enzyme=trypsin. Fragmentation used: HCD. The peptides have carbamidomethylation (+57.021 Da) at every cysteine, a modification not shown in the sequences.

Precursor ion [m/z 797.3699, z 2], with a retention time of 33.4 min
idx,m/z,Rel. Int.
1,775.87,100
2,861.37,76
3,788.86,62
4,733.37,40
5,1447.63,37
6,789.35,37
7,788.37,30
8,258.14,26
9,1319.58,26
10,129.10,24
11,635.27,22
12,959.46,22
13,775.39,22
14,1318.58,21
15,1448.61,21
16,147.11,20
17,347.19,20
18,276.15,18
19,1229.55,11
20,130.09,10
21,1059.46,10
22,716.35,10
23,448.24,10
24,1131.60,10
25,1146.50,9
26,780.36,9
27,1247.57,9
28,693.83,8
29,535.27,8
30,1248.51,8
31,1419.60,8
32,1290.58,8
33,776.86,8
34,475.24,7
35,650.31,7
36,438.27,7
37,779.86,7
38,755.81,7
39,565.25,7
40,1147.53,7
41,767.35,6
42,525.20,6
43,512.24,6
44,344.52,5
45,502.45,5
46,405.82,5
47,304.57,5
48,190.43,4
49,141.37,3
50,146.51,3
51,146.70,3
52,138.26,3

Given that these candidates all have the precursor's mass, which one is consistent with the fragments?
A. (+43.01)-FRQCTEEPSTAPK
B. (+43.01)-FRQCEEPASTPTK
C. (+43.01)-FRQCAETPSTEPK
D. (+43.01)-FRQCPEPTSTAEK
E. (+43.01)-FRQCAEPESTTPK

D, which is (+43.01)-FRQCPEPTSTAEK.

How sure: near certain
What each peak is: 129.10 [y1-H2O], 130.09 [y1-NH3], 147.11 [y1], 258.14 [y2-H2O], 276.15 [y2], 347.19 [b2], 448.24 [y4], 475.24 [b3], 535.27 [y5], 565.25 [b9-NH3++], 635.27 [b4], 693.83 [y12-NH3++], 716.35 [y7-NH3], 733.37 [y7], 788.37 [parent-H2O++], 788.86 [parent-NH3++], 861.37 [b6], 959.46 [y9], 1059.46 [b8], 1146.50 [b9], 1229.55 [b10-H2O], 1247.57 [b10], 1290.58 [a11], 1318.58 [b11], 1319.58 [b11 isotope], 1447.63 [b12]